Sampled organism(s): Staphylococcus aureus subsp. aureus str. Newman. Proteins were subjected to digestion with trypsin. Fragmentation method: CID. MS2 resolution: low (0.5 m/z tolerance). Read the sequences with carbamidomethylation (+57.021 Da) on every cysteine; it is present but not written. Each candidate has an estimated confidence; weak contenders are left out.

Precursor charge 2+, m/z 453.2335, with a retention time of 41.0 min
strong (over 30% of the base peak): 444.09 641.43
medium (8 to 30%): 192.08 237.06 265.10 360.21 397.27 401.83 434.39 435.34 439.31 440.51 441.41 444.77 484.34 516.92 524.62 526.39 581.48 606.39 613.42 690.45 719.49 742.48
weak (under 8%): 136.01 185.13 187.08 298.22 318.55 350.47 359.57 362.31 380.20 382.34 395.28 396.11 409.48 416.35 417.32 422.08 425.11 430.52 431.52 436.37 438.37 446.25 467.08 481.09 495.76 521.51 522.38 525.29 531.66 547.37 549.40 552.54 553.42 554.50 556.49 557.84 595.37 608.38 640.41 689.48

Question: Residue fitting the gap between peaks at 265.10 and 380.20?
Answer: The spacing of 115.10 matches aspartate (D), whose residue mass is 115.03.

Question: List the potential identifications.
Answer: YTDEVIR[Label:13C(6)15N(4)], 99%

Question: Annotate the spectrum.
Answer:
m/z 641.43: y5
m/z 444.09: precursor-H2O(2+)
m/z 237.06: a2
m/z 265.10: b2
m/z 742.48: y6
m/z 526.39: y4
m/z 397.27: y3
m/z 298.22: y2
m/z 185.13: y1
m/z 380.20: b3
m/z 608.38: b5

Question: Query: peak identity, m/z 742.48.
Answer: m/z 742.48 = y6; the last 6 residues (TDEVIR), charge 1+.

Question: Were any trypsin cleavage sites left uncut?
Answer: Zero.